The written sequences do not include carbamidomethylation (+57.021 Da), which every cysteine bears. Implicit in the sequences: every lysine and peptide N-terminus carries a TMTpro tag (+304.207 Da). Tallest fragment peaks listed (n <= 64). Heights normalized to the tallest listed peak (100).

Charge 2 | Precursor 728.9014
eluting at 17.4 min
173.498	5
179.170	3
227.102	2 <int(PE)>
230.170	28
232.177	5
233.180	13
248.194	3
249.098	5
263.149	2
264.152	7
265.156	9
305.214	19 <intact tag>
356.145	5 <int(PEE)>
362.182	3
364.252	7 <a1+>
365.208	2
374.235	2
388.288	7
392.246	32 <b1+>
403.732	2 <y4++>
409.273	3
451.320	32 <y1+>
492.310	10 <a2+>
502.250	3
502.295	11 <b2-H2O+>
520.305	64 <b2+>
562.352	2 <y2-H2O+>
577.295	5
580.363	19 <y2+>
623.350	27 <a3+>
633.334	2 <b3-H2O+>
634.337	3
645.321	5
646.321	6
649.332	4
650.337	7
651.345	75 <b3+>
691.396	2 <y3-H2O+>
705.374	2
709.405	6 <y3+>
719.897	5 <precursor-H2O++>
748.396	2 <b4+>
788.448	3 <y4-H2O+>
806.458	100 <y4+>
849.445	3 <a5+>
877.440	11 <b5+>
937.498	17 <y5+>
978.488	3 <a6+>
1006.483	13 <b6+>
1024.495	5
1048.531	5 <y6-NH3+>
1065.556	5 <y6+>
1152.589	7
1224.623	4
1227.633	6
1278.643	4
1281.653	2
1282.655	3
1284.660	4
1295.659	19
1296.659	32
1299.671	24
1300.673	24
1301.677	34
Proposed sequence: SQMPEEK
Conf.: 0.99
Modifications: only the fixed ones
Theoretical neutral mass: 1455.7889 Da
Precursor error: -0.4 ppm
Backbone bonds with an ion: 6 of 6
Source protein: Plasma membrane calcium-transporting ATPase 2 (Atp2b2, P11506)
Protein's organism: Rattus norvegicus

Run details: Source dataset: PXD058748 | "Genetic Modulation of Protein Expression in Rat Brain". The sample was taken from Rattus norvegicus. Protease for the digest: trypsin. Measured on Orbitrap Fusion (HCD).